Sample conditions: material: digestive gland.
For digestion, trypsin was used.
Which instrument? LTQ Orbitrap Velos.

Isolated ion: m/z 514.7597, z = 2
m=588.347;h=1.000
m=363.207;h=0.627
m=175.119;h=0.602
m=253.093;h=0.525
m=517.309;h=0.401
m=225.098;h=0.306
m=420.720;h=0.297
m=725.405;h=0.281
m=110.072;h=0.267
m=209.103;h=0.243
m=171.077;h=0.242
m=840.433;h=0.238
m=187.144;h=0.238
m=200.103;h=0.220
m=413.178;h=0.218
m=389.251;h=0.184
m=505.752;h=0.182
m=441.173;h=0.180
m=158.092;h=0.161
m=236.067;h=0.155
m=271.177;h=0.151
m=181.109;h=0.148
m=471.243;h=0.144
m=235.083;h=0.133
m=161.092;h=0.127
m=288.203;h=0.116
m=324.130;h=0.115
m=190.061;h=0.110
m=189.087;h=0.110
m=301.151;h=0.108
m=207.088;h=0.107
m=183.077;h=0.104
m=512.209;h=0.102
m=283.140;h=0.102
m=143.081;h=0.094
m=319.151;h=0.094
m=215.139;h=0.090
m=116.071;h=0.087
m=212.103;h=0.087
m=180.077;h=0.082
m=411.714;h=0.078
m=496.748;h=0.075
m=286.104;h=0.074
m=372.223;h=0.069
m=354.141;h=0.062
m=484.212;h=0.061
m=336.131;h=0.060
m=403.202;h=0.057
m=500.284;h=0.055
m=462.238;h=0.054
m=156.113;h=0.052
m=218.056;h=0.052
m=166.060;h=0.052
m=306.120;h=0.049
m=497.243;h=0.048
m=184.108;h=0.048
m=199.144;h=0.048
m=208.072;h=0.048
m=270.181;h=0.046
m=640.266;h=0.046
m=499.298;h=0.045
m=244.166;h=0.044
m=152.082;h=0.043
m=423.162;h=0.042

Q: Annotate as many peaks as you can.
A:
- imm(H), 110.07
- y1-NH3, 158.09
- a2, 161.09
- b2-H2O, 171.08
- y1, 175.12
- int. HA-CO, 181.11
- int. TL-CO, 187.14
- b2, 189.09
- int. AQ, 200.10
- int. HA, 209.10
- int. TL, 215.14
- int. DH-CO, 225.10
- int. DH, 253.09
- y2-NH3, 271.18
- int. AQT-H2O, 283.14
- b3-H2O, 286.10
- y2, 288.20
- int. AQT, 301.15
- int. DHA, 324.13
- int. TDH-H2O, 336.13
- int. TDH, 354.14
- y6²⁺, 363.21
- y3-NH3, 372.22
- y3, 389.25
- y7-H2O²⁺, 411.71
- a4, 413.18
- y7²⁺, 420.72
- b4-H2O, 423.16
- b4, 441.17
- y8-H2O²⁺, 462.24
- y8²⁺, 471.24
- a5, 484.21
- y4-H2O, 499.30
- y4-NH3, 500.28
- precursor-H2O²⁺, 505.75
- b5, 512.21
- y4, 517.31
- y5, 588.35
- b6, 640.27
- y6, 725.41
- y7, 840.43

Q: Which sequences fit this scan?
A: STDHAQTLR (99%)

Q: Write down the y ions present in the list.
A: y1, y2, y3, y4, y5, y6, y7 and y8.